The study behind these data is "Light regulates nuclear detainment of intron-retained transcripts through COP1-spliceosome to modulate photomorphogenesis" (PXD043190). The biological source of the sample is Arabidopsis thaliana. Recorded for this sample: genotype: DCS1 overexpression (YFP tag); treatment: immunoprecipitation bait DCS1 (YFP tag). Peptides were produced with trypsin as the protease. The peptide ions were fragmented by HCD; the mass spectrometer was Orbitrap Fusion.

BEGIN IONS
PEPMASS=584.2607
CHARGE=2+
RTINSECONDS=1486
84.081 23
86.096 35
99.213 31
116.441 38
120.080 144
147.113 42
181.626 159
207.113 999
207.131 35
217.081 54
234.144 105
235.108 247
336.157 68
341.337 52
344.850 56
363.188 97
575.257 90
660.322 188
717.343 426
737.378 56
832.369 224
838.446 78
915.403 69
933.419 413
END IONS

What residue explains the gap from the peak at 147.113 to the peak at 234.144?
Observed 87.031, residue mass 87.032, matched to serine (S).

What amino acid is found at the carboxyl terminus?
Lysine [K].

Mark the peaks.
147.113  y_1
234.144  y_2
363.188  y_3
660.322  y_6
717.343  y_7
832.369  y_8
933.419  y_9
235.108  b_2
336.157  b_3
915.403  y_9-H2O
207.113  a_2
575.257  parent-H2O++
217.081  int. TD
84.081  imm. K-NH3
120.080  imm. F

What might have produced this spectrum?
SFTDGPAEESK
Assignment confidence: very strong, 99%